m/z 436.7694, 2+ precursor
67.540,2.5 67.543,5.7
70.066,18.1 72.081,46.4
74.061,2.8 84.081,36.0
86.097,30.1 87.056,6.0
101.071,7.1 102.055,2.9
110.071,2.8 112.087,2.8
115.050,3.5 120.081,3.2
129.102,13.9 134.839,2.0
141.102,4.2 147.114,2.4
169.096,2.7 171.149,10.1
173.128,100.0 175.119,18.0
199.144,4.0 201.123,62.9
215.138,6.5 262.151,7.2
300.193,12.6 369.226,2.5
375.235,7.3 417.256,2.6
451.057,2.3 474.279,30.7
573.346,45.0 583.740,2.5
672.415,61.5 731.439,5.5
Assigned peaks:
- y1 +R, 175.119
- y2 +K[GG], 417.256
- y3 +G, 474.279
- y4 +V, 573.346
- y5 +V, 672.415
- b2 +TV, 201.123
- b3 +V, 300.193
- a1, 74.061
- a2, 173.128
- int(VV-28), 171.149
- int(VV), 199.144
- imm V, 72.081
- imm R-17, 112.087
Plausible peptides:
* TVVVGK[GG]R - 0.99
PTMs: a diglycine remnant of ubiquitin on K6; Elemental formula: C37H69N13O11; Calculated monoisotopic mass: 871.5239 Da; Precursor mass error: +0.3 ppm; Share of listed intensity explained: 69%; Cleavages seen: 5 of 6; Measured neutral mass: 871.524 Da; Order taken from the database: T1-V2

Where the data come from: Material from Mus musculus was analysed. Experimental condition: material: macrophages; treatment: interleukin-4; extract: K-ε-GG ubiquitin remnant peptide enrichment. Proteolysis was carried out with trypsin. The fragmentation method was HCD, and the measurements were made on Q Exactive.